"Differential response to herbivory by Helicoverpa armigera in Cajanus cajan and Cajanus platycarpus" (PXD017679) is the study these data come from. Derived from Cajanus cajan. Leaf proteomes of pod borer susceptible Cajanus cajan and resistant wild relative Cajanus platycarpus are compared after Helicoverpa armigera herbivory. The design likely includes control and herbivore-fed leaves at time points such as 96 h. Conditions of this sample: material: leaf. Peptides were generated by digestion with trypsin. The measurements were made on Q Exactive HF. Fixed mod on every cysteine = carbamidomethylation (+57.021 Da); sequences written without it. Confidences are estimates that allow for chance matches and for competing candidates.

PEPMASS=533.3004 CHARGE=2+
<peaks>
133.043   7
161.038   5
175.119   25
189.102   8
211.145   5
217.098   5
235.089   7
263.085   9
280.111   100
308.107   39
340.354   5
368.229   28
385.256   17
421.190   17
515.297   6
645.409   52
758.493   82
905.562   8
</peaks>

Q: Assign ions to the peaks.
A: y1+ +R at 175.12 | y3+ +PI at 385.26 | y5+ +IF at 645.41 | y6+ +L at 758.49 | y7+ +F at 905.56 | b2+ +CF at 308.11 | b3+ +L at 421.19 | y3-NH3+ at 368.23 | y4-NH3+ at 515.30 | a1+ at 133.04 | a2+ at 280.11 | internal PI at 211.15

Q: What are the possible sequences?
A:
1. CFLIFPIR	99%